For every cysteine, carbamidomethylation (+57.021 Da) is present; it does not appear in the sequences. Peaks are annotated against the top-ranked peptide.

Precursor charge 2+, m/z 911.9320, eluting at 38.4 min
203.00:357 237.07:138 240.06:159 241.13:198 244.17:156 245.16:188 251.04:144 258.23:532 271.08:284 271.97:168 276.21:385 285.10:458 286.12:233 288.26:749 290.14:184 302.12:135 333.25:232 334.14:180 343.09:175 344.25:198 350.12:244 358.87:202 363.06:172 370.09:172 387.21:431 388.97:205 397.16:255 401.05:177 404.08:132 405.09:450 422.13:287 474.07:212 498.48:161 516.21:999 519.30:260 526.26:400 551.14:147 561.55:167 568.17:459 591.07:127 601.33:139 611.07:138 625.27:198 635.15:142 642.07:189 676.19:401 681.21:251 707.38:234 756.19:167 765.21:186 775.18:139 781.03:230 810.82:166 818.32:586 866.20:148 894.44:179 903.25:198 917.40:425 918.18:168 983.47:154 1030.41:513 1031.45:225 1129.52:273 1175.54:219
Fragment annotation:
516.21 y8(2+)
818.32 y6
1030.41 y8
568.17 y4
405.09 y3 or b4
917.40 y7
676.19 b6-H2O
276.21 y2
203.00 b2
1129.52 y9
681.21 y5
1031.45 y8+i
290.14 b3
810.82 y13(2+)
551.14 y4-NH3
775.18 b7-H2O
Candidates:
* TTSDCEVIVHLYEEK - near certain, 99%
Error: +2.2 ppm
Bonds covered: 9 of 14
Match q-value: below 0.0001
Protein match: Asparagine synthetase [glutamine-hydrolyzing] 2 (asnH, P42113)
Protein positions: 97-111
Organism: Bacillus subtilis

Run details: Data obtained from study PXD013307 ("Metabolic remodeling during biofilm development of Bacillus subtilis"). This sample is of Bacillus subtilis subsp. subtilis NCIB 3610 = ATCC 6051 = DSM 10 origin. Conditions of this sample: strain: NCIB 3610; material: pellicle biofilm cells; time: 28 h. Protease for the digest: trypsin. Dissociation method: HCD. The fragment scans are low resolution (about ±0.5 m/z).